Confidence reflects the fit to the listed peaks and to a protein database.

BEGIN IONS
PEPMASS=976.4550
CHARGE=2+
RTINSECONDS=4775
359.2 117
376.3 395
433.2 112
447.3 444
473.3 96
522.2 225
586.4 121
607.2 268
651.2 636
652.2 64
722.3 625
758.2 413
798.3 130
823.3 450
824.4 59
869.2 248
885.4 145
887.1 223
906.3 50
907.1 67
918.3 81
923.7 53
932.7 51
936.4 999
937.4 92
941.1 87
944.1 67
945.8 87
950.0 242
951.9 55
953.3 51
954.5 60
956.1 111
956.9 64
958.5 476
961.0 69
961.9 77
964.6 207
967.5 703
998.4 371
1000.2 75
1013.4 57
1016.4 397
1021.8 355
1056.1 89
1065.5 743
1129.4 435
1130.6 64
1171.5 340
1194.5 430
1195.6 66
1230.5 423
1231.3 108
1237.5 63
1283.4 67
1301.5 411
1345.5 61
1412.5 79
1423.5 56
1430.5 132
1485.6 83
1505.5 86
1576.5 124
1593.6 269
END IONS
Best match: (tmt)-EYEATLEEC(triox)C(cam)AK(tmt) (prob. 90%)
Mods: a TMT 6/10/11-plex tag on the N-terminus, trioxidation on C9, carbamidomethylation on C10 and a TMT 6/10/11-plex tag on K12
Molecular formula: C75[13C]8H132N16[15N]2O31S2
Calculated monoisotopic mass: 1950.8956 Da
Intensity explained: 67%
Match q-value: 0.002
Protein's organism: Bos taurus
Labelled peaks: 376.3 (y(1) +K(tmt)); 447.3 (y(2) +A); 607.2 (y(3) +C(cam)); 758.2 (y(4) +C(triox)); 1016.4 (y(6) +EE); 1129.4 (y(7) +L); 1230.5 (y(8) +T); 1301.5 (y(9) +A); 1430.5 (y(10) +E); 1593.6 (y(11) +Y); 522.2 (b(2) +(tmt)-EY); 651.2 (b(3) +E); 722.3 (b(4) +A); 823.3 (b(5) +T); 936.4 (b(6) +L); 1065.5 (b(7) +E); 1194.5 (b(8) +E); 1345.5 (b(9) +C(triox)); 1505.5 (b(10) +C(cam)); 1576.5 (b(11) +A); 1283.4 (y(9)-H2O); 1412.5 (y(10)-H2O); 918.3 (b(6)-H2O); 359.2 (b(1) or y(1)-NH3); 967.5 (precursor-H2O^2); 652.2 (b(3) 13C); 824.4 (b(5) 13C); 937.4 (b(6) 13C); 1130.6 (y(7) 13C); 1195.6 (b(8) 13C)

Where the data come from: The biological source of the sample is Mus musculus. Digest: trypsin. Fragmentation method: CID. Low-resolution MS/MS; allow 0.5 m/z on fragment masses.